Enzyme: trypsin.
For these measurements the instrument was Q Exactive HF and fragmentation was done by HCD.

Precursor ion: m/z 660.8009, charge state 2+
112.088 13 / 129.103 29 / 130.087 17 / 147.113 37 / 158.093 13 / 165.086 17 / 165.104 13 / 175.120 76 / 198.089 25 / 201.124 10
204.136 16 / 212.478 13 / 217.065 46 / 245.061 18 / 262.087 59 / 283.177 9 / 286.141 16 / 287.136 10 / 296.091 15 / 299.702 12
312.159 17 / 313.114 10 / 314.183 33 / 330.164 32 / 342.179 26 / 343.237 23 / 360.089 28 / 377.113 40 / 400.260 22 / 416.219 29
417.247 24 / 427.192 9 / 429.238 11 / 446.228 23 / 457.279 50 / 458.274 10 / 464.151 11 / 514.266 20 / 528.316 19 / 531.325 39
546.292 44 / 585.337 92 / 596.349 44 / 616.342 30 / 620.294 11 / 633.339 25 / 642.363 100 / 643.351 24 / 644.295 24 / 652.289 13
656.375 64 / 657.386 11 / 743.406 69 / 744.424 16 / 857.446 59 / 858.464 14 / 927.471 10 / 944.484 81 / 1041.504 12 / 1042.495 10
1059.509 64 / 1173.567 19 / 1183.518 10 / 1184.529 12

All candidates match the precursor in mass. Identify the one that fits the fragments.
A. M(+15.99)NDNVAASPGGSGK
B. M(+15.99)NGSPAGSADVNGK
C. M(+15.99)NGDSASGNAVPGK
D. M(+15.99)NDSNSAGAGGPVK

Pick D, M(+15.99)NDSNSAGAGGPVK. How many b and y ions does each candidate match? 7 for A, 6 for B, 8 for C and 15 for D.

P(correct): 0.99
Annotated peaks:
ion	m/z
y1-H2O	129.103
y1-NH3	130.087
y1	147.113
b2-CH4SO	198.089
b2-NH3	245.061
b2	262.087
int SAGA	287.136
b3-CH4SO	313.114
y3	343.237
b3-NH3	360.089
b3	377.113
y4	400.260
y5	457.279
b4	464.151
y6	528.316
y7	585.337
precursor-NH3++	652.289
y8	656.375
y9	743.406
y10	857.446
y11	944.484
y12-H2O	1041.504
y12-NH3	1042.495
y12	1059.509
y13	1173.567